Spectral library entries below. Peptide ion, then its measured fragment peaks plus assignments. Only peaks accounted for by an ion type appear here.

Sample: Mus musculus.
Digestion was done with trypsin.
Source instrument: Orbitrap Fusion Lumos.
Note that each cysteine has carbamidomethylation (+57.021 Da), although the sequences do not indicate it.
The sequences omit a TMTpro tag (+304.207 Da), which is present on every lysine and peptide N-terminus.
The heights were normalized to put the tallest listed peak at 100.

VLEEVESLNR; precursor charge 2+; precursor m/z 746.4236
102.056:22 <imm. E>
112.088:22 <imm. R-NH3>
158.093:27 <y1-NH3>
175.120:89 <y1>
272.136:47 <y2-NH3>
305.215:100 <whole tag>
372.177:24 <internal-LEE>
376.295:28 <a1>
404.287:84 <b1>
489.283:73 <y4>
646.408:50 <b3>
717.393:54 <y6>
775.459:100 <b4>
828.422:23 <y7-H2O>
846.436:52 <y7>
874.522:36 <b5>
1088.562:61 <y9>
Match probability: 99%

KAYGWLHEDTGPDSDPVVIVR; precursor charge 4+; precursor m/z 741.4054
110.072:71 <imm. H>
159.092:7 <imm. W>
169.135:5 <internal-PV-CO>
175.120:19 <y1>
197.129:4 <internal-PV>
213.088:5 <internal-PD>
257.161:3 <y2-NH3>
267.110:5 <internal-HE>
296.198:7 <internal-PVV>
305.214:6 <whole tag>
382.135:8 <internal-HED>
387.271:5 <y3>
415.145:4 <internal-PDSD>
486.334:8 <y4>
488.957:4 <b7+++>
514.826:24 <b4++>
531.974:4 <b8+++>
570.314:9 <b9+++>
585.408:4 <y5>
607.865:52 <b5++>
664.407:44 <b6++>
682.464:100 <y6>
693.698:3 <b13+++>
797.484:7 <y7>
884.519:16 <y8>
999.552:4 <y9>
1096.606:12 <y10>
1153.629:12 <y11>
1254.669:9 <y12>
1369.704:6 <y13>
1498.725:4 <y14>
Match probability: 99%

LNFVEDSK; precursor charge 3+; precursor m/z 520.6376
102.055:12 <imm. E>
120.081:90 <imm. F>
305.218:17 <whole tag>
418.300:34 <b1>
451.324:45 <y1>
532.345:100 <b2>
538.352:24 <y2>
651.424:32 <a3>
653.380:18 <y3>
679.411:67 <b3>
Match probability: 99%

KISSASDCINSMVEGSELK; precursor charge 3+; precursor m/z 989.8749
369.267:11 <b1++>
451.322:77 <y1>
512.836:14 <b4++>
548.360:22 <b5++>
564.406:37 <y2>
649.387:74 <b7++>
693.449:28 <y3>
729.402:100 <b8++>
737.522:30 <b1>
785.945:26 <b9++>
837.503:47 <y5>
842.974:55 <b10++>
877.476:27 <b11-H2O++>
886.480:39 <b11++>
Match probability: 99%

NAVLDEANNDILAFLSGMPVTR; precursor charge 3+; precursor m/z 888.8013
102.055:12 <imm. E>
120.081:17 <imm. F>
169.134:7 <internal-PV-CO>
175.119:21 <y1>
197.129:7 <internal-PV>
201.124:6 <internal-LS>
229.094:8 <internal-NN>
229.120:12 <internal-LD>
230.078:7 <internal-ND>
245.078:15 <internal-DE>
259.141:7 <y2-NH3>
276.169:6 <y2>
344.121:18 <internal-NND>
358.163:7 <internal-LDE>
415.158:11 <internal-ANND>
419.259:13 <b1>
455.264:20 <y4-NH3>
472.290:38 <y4>
490.296:48 <b2>
561.366:9 <a3>
589.366:100 <b3>
603.328:8 <y5>
660.355:31 <y6>
702.451:68 <b4>
747.384:52 <y7>
817.477:61 <b5>
860.468:34 <y8>
918.530:16 <a6>
946.519:45 <b6>
1007.537:41 <y9>
1017.558:32 <b7>
1078.576:46 <y10>
1131.606:8 <b8>
1191.661:39 <y11>
1304.747:7 <y12>
1360.667:16 <b10>
Match probability: 90%